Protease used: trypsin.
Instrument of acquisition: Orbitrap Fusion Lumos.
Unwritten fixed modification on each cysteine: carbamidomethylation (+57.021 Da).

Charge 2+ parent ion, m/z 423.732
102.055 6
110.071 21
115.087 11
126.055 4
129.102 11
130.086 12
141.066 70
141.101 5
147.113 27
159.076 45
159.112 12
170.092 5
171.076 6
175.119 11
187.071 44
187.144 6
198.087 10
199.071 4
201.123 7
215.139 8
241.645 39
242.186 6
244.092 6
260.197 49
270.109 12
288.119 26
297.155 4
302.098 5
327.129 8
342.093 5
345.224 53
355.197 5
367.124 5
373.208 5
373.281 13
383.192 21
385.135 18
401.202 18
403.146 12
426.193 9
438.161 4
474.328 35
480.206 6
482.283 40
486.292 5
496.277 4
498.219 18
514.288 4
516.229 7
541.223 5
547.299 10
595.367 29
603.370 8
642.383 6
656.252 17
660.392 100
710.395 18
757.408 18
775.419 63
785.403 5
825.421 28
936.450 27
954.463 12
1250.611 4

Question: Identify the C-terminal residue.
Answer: Lysine [K].

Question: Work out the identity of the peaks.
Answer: 147.113: y1 +K, 260.197: y2 +L, 373.281: y3 +I, 474.328: y4 +T, 603.370: y5 +E, 660.392: y6 +G, 775.419: y7 +D, 187.071: b2 +AD, 244.092: b3 +G, 129.102: y1-H2O, 130.086: y1-NH3, 242.186: y2-H2O, 642.383: y6-H2O, 757.408: y7-H2O, 159.076: a2, 270.109: int GET-H2O, 288.119: int GET, 302.098: int DGE, 401.202: int GETI, 403.146: int DGET, 102.055: immonium E

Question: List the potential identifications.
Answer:
- ADGETILK (99%)

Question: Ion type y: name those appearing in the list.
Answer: y1, y2, y3, y4, y5, y6 and y7.

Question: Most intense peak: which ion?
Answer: At m/z 660.392 the ion is y6, which denotes the last 6 residues (GETILK), charge 1+.

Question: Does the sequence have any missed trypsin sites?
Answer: Count: 0.